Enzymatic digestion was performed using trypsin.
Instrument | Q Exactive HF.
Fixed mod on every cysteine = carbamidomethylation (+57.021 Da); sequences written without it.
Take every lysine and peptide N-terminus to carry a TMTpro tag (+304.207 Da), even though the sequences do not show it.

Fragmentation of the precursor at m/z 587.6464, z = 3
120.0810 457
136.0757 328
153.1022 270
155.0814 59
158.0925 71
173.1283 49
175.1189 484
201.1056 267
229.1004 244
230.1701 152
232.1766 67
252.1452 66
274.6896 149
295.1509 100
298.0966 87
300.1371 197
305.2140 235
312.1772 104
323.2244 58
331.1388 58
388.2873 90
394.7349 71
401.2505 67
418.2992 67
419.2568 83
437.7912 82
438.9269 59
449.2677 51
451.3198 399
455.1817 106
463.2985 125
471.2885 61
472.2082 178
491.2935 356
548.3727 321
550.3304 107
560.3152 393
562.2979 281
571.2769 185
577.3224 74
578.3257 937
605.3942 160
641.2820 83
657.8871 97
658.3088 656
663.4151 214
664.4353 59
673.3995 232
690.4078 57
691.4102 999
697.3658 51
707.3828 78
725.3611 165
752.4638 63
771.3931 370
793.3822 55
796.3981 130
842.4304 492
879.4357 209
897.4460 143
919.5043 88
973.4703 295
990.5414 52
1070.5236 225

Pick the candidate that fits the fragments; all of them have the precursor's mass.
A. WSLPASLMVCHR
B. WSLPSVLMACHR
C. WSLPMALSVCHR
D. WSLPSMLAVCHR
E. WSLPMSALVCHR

WSLPMALSVCHR, labeled C. A count of matched b and y ions gives 9 for A, 8 for B, 14 for C, 9 for D and 11 for E.

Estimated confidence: 0.99
Identified fragments:
y1-NH3+ 158.0925
y1+ 175.1189
PM-CO internal 201.1056
PM internal 229.1004
y2-NH3+ 295.1509
CH internal 298.0966
PMA internal 300.1371
tag ion 305.2140
y2+ 312.1772
y3-NH3+ 455.1817
a1+ 463.2985
y3+ 472.2082
b1+ 491.2935
a2+ 550.3304
b2-H2O+ 560.3152
y4+ 571.2769
b2+ 578.3257
y5-NH3+ 641.2820
y5+ 658.3088
a3+ 663.4151
b3-H2O+ 673.3995
b3+ 691.4102
y6+ 771.3931
y7+ 842.4304
b5+ 919.5043
y8+ 973.4703
b6+ 990.5414
y9+ 1070.5236